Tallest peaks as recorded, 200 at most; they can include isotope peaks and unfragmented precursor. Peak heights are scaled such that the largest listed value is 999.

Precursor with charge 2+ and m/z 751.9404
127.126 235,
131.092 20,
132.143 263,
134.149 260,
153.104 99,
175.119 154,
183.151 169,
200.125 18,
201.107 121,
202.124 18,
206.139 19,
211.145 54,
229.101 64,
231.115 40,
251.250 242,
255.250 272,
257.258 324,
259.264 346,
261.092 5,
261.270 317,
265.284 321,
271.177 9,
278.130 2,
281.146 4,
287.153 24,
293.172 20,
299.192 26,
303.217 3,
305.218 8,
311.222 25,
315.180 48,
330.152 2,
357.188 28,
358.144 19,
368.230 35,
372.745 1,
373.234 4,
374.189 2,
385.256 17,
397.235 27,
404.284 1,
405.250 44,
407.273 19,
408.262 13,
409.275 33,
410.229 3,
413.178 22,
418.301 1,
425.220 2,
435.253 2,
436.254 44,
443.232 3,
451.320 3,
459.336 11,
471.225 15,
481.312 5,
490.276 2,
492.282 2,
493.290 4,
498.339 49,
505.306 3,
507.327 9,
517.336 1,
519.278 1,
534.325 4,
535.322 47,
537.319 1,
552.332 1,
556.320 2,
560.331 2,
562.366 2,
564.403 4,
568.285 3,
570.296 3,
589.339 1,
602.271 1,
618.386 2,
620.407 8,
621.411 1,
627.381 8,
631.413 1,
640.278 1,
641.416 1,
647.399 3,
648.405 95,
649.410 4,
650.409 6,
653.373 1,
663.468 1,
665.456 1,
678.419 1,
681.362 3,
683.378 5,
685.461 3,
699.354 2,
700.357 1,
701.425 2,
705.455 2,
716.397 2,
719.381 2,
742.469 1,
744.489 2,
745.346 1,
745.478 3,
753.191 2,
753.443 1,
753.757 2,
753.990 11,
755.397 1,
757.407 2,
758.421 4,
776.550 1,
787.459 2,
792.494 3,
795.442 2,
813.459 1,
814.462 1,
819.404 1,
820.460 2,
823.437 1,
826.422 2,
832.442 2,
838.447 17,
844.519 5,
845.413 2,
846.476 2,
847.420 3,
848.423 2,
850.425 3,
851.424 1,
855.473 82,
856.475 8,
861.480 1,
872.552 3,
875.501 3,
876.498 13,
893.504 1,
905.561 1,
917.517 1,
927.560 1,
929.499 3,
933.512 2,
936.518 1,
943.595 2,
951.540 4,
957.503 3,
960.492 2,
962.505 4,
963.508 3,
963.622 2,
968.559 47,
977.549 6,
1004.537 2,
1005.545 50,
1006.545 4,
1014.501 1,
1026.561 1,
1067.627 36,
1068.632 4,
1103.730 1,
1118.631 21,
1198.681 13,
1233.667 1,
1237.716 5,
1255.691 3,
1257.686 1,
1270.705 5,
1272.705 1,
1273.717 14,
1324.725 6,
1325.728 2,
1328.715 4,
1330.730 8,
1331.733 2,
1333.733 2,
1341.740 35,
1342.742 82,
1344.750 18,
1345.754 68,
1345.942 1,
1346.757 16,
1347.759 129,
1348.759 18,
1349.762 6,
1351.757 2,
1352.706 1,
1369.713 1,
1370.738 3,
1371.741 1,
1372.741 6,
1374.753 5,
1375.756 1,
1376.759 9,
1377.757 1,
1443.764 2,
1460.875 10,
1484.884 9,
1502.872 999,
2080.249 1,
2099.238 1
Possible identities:
1. (tmtpro)-MVLPMELPIR, probability 90%
Precursor error: -1.5 ppm
Intensity explained: 42%
Backbone bonds with an ion: 8 of 9
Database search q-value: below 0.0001
Protein: Cytochrome c oxidase subunit 2 (COX2, Q8WBA9)
Position in protein: 142-151
Protein's organism: Cricetulus griseus
Measured neutral mass: 1501.866 Da
Order not shown by the fragments: P8-I9
Peak annotations: reporter 127.126; reporter 132.143; reporter 134.149; y1 175.119; y2-NH3 271.177; y3-NH3 368.230; y3 385.256; a1 408.262; b1 436.254; y4-NH3 481.312; y4 498.339; a2 507.327; b2 535.322; a3 620.407; a3 isotope 621.411; y5 627.381; b3 648.405; b3 isotope 649.410; y6 758.421; y7-NH3 838.447; y7 855.473; y7 isotope 856.475; b5 876.498; y8-NH3 951.540; y8 968.559; a6 977.549; b6 1005.545; b6 isotope 1006.545; y9 1067.627; y9 isotope 1068.632; b7 1118.631; precursor 1502.872

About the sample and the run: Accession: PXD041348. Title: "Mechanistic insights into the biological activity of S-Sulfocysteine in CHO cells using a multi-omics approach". The sample was prepared from Cricetulus griseus. Sample conditions: run type: fraction series; strain: CHO-K1 GS; material: cells; extract: tryptic peptides, high pH reversed-phase fraction; fraction: fraction 4. For digestion, trypsin was used. Measured on timsTOF Pro.